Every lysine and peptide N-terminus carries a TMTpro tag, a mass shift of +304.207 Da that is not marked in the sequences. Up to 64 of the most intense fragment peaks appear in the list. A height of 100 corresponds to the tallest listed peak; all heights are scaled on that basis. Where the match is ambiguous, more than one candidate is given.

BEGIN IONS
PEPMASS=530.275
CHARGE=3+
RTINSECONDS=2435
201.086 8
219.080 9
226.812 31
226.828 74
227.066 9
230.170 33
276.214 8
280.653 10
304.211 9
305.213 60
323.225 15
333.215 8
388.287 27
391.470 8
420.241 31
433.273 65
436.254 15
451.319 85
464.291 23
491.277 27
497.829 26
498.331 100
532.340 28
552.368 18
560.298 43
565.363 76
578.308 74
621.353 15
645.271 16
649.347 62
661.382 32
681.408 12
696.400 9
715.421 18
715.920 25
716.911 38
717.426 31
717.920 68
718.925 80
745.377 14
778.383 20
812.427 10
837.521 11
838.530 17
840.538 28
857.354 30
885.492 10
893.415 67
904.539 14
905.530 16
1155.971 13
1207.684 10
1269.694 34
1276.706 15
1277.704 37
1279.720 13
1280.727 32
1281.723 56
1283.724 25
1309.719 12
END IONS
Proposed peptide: DASAEDMNK
Estimated confidence: 0.99
Explained intensity: 31%
Bonds covered: 8 of 8
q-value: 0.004
From protein: Neuromedin U (Bd3607, Q6MHE2)
Protein positions: 24-32
Organism: Bdellovibrio bacteriovorus
Observed mass: 1587.803 Da
Peptide ends: one end was not made by the enzyme
Residues the ladder does not order: none
Peak annotations:
y1 +K	451.32
y2 +N	565.36
y3 +M	696.40
b1 +D	420.24
b2 +A	491.28
b3 +S	578.31
b4 +A	649.35
b5 +E	778.38
b6 +D	893.42
b3-18	560.30
a4	621.35
intact tag	305.21

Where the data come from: Peptides were generated by digestion with trypsin. Analysis was carried out on Orbitrap Fusion Lumos.